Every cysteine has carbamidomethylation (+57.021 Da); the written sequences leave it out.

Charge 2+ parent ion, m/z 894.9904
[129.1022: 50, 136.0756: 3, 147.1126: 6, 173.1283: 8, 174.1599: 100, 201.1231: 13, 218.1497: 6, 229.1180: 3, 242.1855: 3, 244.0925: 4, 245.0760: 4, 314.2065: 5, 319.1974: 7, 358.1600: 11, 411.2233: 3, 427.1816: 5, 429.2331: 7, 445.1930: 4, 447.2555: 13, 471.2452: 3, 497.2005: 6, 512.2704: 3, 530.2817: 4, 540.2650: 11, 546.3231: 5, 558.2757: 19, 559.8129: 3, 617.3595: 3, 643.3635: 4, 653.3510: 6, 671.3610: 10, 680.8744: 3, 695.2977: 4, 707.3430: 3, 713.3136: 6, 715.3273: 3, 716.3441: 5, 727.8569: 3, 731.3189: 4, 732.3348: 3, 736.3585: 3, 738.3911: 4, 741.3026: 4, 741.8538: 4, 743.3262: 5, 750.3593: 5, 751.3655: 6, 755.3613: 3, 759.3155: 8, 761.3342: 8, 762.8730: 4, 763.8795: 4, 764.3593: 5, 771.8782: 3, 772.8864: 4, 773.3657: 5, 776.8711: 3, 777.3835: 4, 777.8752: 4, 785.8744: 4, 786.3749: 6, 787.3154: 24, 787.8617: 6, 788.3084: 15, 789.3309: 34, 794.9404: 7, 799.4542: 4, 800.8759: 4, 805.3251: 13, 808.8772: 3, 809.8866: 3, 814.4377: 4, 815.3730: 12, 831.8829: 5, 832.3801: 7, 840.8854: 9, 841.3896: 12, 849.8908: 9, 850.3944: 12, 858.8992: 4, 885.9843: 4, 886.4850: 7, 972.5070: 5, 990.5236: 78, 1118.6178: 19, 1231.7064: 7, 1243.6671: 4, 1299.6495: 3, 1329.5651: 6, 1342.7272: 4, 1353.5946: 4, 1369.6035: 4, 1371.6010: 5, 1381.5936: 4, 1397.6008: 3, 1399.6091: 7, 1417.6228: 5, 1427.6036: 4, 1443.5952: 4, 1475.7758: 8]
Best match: SLLDELKPEFAVGATAK - 0.99
Mods: none
Chemical formula: C81H133N19O26
Share of listed intensity explained: 41%
From protein: Small ribosomal subunit protein RACK1 (ASC1, P83774)
Position in protein: 266-282
Taxon: Candida albicans
Neutral mass: 1787.966 Da
Stretches of unproven order: S1-L2, P8-F10, G13-A14
Peak annotations: 147.1126 y1, 218.1497 y2, 319.1974 y3, 447.2555 y5, 546.3231 y6, 617.3595 y7, 990.5236 y10, 1118.6178 y11, 559.8129 y11(2+), 1231.7064 y12, 680.8744 y13(2+), 1475.7758 y14, 738.3911 y14(2+), 201.1231 b2, 314.2065 b3, 429.2331 b4, 558.2757 b5, 671.3610 b6, 799.4542 b7, 1342.7272 b12, 129.1022 y1-18, 972.5070 y10-18, 411.2233 b4-18, 540.2650 b5-18, 653.3510 b6-18, 173.1283 a2, 530.2817 a5, 643.3635 a6, 885.9843 precursor-18(2+), 358.1600 internal LDE, 471.2452 internal LLDE, 886.4850 precursor-18(2+) 13C

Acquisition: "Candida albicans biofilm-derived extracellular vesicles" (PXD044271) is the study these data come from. Derived from Candida albicans. Conditions of this sample: strain: SC5314; material: biofilm-derived extracellular vesicles; medium: RPMI 1640 with HEPES; time: 48 h biofilm growth. The protease used was trypsin. Acquisition instrument: Q Exactive HF.